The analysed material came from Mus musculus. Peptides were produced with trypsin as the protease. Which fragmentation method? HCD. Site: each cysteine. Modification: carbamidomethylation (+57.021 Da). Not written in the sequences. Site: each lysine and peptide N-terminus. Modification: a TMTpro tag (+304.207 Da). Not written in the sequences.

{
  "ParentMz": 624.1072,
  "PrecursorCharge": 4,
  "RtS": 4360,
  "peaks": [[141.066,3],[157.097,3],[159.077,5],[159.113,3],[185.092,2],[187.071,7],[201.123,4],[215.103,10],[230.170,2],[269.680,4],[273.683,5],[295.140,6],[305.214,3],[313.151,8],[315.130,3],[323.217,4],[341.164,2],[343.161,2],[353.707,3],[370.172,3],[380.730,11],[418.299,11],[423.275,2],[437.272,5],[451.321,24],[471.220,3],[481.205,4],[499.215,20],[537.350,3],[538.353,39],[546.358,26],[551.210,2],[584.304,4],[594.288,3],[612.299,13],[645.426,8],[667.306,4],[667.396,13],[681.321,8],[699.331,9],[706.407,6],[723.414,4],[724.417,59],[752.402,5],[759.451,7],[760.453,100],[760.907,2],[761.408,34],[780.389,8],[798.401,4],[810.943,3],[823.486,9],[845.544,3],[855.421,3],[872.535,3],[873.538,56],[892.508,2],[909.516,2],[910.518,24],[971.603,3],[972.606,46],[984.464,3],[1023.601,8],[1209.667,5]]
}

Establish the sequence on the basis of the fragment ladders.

Charge 4+ and m/z 624.1072 put the neutral mass of the precursor at 2492.400 Da.

Take water plus a proton (19.018) as the start and read the y series from the C-terminus:
y1 451.321: +432.303 = K(+304.21)
y2 538.353: +87.032 = S
y3 667.396: +129.043 = E
y4 724.417: +57.021 = G
y5 823.486: +99.069 = V
y6 910.518: +87.032 = S
y7 1023.601: +113.083 = L/I
y? 1209.667: +186.066 = perhaps W, or A + D, or E + G (order unknown)
Last y ion to MH+: 1283.74 = an unread stretch

From the N-terminus, the b series, with one proton (1.007) as its origin:
b1 418.299: +417.292 = L/I with the terminal +304.21
b2 546.358: +128.059 = Q
b3 645.426: +99.068 = V
b4 760.453: +115.027 = D
b5 873.538: +113.085 = L/I
b6 972.606: +99.068 = V

The complement of y 1209.667 lies 312.14 from b 972.606: an unread stretch

Combined: LQVDLV<312.14><186.066>LSVGESK. These steps give only the mass of each gap. Any L could be I.

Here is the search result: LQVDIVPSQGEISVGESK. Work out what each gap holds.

312.14 = PSQ (calculated 312.143)
186.066 = GE (calculated 186.064)
Its calculated mass is 2492.398 Da, and the precursor gives 2492.400.

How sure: secure
Assigned peaks: b4 760.45, y4 724.42, b5 873.54, b6 972.61, y2 538.35, y12++ 761.41, b2 546.36, y1 451.32, y6 910.52, internal PSQGE 499.22, y3 667.40, internal PSQGEI 612.30, b1 418.30, internal VD 215.10, y5 823.49, b3 645.43, internal PSQ 313.15, y7 1023.60, internal GE 187.07, internal PSQ-H2O 295.14, y4-H2O 706.41, y12-H2O++ 752.40, y9 1209.67, internal GE-CO 159.08, y2++ 269.68, internal IS 201.12, y13++ 810.94, a5 845.54, internal QGE 315.13, internal PSQG 370.17, internal VG 157.10, cleaved tag 305.21, y4-H2O++ 353.71, y6-H2O 892.51, internal QVD 343.16, internal PS 185.09